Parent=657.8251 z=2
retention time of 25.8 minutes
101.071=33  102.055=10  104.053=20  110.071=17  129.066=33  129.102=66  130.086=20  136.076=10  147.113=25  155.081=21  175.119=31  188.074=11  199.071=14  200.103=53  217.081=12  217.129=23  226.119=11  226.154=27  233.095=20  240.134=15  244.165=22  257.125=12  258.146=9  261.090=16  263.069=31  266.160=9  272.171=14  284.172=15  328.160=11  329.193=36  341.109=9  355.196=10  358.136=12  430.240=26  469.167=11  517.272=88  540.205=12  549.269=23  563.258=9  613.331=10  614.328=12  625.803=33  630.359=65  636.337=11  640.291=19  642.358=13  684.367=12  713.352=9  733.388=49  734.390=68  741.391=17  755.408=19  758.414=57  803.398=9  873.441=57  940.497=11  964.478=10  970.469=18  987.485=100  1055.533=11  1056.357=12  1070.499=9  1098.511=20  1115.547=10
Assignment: AGAQNDQLSTGPR
Est. probability: 99%
Modified residues: none; Elemental formula: C52H87N19O21; Mass error: +2.5 ppm; Intensity explained: 49%; Backbone bonds with an ion: 11 of 12; From protein: Homeobox protein Nkx-3.1 (NKX3-1, Q99801); Position in protein: 69-81; Organism: Homo sapiens; Order not shown by the fragments: A1-G2
Peak identities:
  101.071 a2
  129.066 b2
  155.081 internal-GP
  175.119 y1
  200.103 b3
  257.125 internal-GAQ
  272.171 y2
  328.160 b4
  329.193 y3
  358.136 internal-QND
  430.240 y4
  517.272 y5
  540.205 b6-NH3
  549.269 y10-H2O 2+
  613.331 y6-NH3
  630.359 y6
  741.391 y7-NH3
  758.414 y7
  873.441 y8
  987.485 y9
  1098.511 y10-NH3
  1115.547 y10

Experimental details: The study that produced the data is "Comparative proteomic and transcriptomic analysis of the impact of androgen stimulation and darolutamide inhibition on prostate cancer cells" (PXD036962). Organism: Homo sapiens. Conditions of this sample: strain: VCaP; material: prostate cancer cell line. Peptides were produced with trypsin as the protease. Instrument and fragmentation method: Q Exactive Plus, HCD.